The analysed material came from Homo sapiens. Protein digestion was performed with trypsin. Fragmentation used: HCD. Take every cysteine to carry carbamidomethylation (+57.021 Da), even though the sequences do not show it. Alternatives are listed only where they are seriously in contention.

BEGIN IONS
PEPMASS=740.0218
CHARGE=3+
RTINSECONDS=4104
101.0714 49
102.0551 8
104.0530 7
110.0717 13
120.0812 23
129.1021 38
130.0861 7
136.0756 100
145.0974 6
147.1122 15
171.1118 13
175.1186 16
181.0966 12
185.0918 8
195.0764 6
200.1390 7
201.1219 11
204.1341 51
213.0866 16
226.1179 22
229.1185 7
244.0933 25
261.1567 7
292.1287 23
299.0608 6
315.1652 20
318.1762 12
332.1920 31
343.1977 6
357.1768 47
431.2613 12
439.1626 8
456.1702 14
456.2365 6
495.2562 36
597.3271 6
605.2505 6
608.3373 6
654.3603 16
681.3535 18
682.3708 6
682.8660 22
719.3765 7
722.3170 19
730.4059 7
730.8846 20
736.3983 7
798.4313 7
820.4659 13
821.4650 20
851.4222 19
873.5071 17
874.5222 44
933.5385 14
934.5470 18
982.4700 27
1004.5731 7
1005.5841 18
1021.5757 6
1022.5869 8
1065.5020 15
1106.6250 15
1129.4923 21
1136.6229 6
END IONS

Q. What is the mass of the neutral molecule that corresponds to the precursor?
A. That works out to 2217.044 Da: (m/z − 1.00728) × 3.

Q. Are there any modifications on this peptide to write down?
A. Yes, the following: oxidation on M11.

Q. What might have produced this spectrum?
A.
1. LDQVATAVYQM[Oxidation]MDQLYQGK, 95%

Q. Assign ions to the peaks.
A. [(101.0714, "imm(Q)"), (104.0530, "imm(M)"), (129.1021, "y1-H2O"), (130.0861, "y1-NH3"), (136.0756, "imm(Y)"), (147.1122, "y1"), (171.1118, "internal VA"), (201.1219, "a2"), (204.1341, "y2"), (229.1185, "b2"), (244.0933, "internal DQ"), (292.1287, "internal YQ"), (315.1652, "y3-NH3"), (332.1920, "y3"), (343.1977, "internal VATA"), (357.1768, "b3"), (439.1626, "internal YQM[Oxidation]"), (456.2365, "b4"), (495.2562, "y4"), (608.3373, "y5"), (681.3535, "b7-H2O"), (719.3765, "y6-NH3"), (736.3983, "y6"), (798.4313, "b8"), (851.4222, "y7"), (982.4700, "y8"), (1065.5020, "y9-CH4SO"), (1129.4923, "y9")]